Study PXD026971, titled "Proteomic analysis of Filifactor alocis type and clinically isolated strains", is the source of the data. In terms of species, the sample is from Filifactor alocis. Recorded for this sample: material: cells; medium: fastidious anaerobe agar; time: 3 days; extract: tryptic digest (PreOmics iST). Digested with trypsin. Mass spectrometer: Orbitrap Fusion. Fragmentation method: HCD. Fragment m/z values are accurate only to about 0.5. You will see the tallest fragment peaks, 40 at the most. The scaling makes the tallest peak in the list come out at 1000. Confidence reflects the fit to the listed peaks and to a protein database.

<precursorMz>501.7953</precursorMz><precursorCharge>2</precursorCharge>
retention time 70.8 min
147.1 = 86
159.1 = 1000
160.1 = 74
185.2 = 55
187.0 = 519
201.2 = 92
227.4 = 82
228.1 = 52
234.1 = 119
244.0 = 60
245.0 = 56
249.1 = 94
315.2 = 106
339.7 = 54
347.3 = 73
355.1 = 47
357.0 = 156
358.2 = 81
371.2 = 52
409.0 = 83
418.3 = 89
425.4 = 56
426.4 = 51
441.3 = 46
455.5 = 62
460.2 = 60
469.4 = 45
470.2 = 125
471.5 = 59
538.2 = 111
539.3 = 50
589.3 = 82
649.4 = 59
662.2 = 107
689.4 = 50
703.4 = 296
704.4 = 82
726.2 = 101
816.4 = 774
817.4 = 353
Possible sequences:
1. SVLNELLSK | 0.99
Modifications: none | Formula: C44H79N11O15 | Share of listed intensity explained: 63% | Protein: Glutamate 5-kinase (proB, D6GSA4) | Residues: 120-128 | Observed mass: 1001.576 Da | Order taken from the database: S1-V2
Peaks accounted for: 159.1 [a2], 816.4 [y7], 187.0 [b2], 817.4 [y7 13C], 703.4 [y6], 234.1 [y2], 147.1 [y1], 409.0 [y7^2], 589.3 [y5], 704.4 [y6 13C], 347.3 [y3], 460.2 [y4]